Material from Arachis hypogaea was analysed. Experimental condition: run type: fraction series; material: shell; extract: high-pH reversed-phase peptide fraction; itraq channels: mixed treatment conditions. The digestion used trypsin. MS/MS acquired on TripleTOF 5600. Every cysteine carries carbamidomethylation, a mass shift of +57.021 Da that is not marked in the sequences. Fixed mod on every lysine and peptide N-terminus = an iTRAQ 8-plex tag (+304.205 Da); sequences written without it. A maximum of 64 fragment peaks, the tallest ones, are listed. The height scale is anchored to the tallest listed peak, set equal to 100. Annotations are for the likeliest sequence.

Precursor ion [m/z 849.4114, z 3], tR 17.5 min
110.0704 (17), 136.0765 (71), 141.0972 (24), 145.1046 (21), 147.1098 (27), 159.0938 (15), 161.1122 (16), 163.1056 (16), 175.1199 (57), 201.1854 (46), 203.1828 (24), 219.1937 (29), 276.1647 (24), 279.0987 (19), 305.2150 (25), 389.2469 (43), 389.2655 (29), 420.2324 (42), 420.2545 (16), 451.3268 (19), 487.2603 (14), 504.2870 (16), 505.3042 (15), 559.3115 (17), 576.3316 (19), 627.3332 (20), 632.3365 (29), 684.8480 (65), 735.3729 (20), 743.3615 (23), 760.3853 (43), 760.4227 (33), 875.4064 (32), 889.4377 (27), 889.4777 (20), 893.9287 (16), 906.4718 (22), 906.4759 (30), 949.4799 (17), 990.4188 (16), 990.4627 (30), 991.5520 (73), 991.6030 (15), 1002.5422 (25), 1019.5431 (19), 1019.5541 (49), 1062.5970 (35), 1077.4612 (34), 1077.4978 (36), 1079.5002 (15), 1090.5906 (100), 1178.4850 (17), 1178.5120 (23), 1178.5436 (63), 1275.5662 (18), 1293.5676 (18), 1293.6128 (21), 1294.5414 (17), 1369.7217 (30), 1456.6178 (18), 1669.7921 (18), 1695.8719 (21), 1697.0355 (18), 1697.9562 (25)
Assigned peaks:
y1 +R 175.1199
y2 +T 276.1647
y3 +I 389.2469
y4 +D 504.2870
y5 +Q 632.3365
y6 +Q 760.3853
y7 +D 875.4064
y8 +D 990.4627
y9 +S 1077.4978
y10 +T 1178.5436
y11 +D 1293.5676
y12 +Y 1456.6178
b1 +D 420.2324
b2 +R 576.3316
b5 +WSG 906.4718
b6 +L 1019.5541
b7 +A 1090.5906
b8^2 +Y 627.3332
b9^2 +D 684.8480
b10^2 +T 735.3729
b13^2 +SDD 893.9287
b16^2 +QQD 1079.5002
y4-NH3 487.2603
y6-NH3 743.3615
y11-H2O 1275.5662
b2-NH3 559.3115
b5-NH3 889.4377
b6-NH3 1002.5422
a7 1062.5970
internal YD 279.0987
immonium Y 136.0765
immonium W 159.0938
cleaved tag 305.2150
ID: DRWSGLAYDTSDDQQDITR, 99%
Matched intensity: 59%
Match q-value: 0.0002
Protein's organism: Arachis hypogaea
Order not fixed by the main ion series: W3-G5